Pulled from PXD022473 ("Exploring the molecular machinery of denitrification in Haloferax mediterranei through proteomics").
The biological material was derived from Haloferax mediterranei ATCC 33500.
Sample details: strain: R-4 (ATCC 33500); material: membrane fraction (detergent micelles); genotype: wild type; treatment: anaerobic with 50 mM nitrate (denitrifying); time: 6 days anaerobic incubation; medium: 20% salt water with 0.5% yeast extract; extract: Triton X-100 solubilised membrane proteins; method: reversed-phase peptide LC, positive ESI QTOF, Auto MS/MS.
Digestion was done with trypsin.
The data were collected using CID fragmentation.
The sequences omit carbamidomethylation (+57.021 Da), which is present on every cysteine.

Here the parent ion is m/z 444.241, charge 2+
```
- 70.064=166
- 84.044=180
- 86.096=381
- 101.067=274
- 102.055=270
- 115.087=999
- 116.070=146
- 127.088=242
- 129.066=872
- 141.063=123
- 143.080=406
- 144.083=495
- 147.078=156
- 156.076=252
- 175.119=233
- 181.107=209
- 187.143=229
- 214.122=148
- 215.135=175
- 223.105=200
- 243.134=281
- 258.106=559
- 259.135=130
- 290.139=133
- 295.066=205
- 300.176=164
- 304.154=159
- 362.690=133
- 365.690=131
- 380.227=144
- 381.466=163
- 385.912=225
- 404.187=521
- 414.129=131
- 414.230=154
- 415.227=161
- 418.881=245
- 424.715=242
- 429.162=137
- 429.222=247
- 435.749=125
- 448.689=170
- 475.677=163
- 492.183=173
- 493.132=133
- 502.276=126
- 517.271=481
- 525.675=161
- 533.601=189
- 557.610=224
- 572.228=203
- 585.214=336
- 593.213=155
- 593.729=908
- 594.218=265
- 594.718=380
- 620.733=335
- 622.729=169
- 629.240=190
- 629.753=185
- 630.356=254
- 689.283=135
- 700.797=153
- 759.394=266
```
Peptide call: GAELLNDR
How sure: 90%
Also possible: none close
Elemental formula: C36H62N12O14; Theoretical neutral mass: 886.4508 Da; From protein: Uncharacterized protein (HFX_1801, I3R5J5); Residues: 409-416; Protein's organism: Haloferax mediterranei; Precursor neutral mass: 886.467 Da
Explained peaks:
- y1, 175.12
- y3, 404.19
- y4, 517.27
- y5, 630.36
- y6, 759.39
- b2, 129.07
- b3, 258.11
- imm E-H2O, 84.04
- imm L/I, 86.10
- imm E, 102.06